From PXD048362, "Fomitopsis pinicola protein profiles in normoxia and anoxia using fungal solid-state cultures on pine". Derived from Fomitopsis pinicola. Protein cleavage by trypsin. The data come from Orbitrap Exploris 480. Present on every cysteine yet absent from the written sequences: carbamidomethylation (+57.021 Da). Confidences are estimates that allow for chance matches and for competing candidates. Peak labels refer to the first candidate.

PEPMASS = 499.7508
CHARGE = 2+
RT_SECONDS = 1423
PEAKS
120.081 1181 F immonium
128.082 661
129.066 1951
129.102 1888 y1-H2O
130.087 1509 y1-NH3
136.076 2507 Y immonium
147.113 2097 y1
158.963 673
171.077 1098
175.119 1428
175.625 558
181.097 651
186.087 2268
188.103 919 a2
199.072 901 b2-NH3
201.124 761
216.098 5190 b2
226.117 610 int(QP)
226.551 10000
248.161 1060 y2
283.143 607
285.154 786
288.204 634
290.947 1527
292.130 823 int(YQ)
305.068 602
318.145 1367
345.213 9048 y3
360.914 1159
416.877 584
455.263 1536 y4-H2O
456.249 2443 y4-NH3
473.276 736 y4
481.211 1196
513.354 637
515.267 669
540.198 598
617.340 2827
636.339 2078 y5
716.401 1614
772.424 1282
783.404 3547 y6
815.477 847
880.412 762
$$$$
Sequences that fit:
1) TNFYQPTK: 0.99
PTMs: none
Formula: C46H67N11O14
Precursor mass error: +0.2 ppm
Share of listed intensity explained: 50%
Order not shown by the fragments: T1-N2